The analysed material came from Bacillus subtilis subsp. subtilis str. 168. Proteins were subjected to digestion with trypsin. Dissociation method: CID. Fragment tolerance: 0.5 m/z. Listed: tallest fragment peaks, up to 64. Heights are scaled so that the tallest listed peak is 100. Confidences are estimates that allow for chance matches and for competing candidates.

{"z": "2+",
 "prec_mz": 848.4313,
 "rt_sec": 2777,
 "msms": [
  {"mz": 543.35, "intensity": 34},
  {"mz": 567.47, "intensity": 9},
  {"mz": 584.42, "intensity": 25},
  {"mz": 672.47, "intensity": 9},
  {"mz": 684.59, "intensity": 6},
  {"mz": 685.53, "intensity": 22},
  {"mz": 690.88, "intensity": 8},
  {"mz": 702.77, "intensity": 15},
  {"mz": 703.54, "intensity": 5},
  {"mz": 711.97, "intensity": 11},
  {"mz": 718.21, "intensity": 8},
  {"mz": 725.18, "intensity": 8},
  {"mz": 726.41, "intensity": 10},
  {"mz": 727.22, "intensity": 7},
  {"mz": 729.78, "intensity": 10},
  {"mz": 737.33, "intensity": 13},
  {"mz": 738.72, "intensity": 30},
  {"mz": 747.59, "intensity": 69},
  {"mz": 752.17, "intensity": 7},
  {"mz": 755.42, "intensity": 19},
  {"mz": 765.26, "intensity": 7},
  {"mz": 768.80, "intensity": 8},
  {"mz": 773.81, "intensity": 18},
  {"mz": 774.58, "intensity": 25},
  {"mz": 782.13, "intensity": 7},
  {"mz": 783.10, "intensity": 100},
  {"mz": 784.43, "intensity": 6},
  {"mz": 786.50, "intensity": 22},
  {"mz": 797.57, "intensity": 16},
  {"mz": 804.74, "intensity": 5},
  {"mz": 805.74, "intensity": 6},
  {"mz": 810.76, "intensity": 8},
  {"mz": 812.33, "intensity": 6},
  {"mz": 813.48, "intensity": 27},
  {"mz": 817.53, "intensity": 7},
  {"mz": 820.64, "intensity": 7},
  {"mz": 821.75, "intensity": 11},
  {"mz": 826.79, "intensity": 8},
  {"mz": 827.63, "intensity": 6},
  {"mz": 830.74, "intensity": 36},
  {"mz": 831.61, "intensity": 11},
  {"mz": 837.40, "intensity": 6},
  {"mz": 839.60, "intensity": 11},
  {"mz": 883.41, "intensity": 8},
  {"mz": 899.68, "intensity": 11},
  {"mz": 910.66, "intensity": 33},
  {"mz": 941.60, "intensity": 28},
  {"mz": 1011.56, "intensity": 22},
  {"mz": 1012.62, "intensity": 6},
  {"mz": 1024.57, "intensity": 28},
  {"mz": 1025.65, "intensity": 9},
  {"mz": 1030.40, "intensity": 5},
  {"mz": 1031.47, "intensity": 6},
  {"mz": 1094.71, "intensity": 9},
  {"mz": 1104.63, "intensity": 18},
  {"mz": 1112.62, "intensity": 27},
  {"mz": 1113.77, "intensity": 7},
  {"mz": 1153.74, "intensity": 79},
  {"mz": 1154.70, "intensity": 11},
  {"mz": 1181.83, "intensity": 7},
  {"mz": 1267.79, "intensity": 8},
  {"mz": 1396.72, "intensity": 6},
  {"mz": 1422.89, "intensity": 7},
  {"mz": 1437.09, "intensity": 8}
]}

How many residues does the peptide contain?
Length: 15 residues.

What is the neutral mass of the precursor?
Result 1694.848 Da; calc: (m/z − 1.00728) × 2.

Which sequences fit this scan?
VTVEYYGAQTPLNQL
Match probability: 99%

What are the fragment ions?
567.47 [y5-NH3] | 584.42 [y5] | 685.53 [y6] | 737.33 [b6-H2O] | 755.42 [b6] | 784.43 [a7] | 812.33 [b7] | 813.48 [y7] | 839.60 [precursor-H2O^2] | 883.41 [b8] | 941.60 [y9] | 1011.56 [b9] | 1012.62 [b9+i] | 1104.63 [y10] | 1112.62 [b10] | 1113.77 [b10+i] | 1267.79 [y11] | 1396.72 [y12]

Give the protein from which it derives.
Ribosome-recycling factor (frr, P81101), residues 40 to 54.

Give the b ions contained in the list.
b6, b7, b8, b9 and b10.

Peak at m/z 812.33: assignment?
What appears at m/z 812.33 is b7, namely the first 7 residues (VTVEYYG), charge 1+.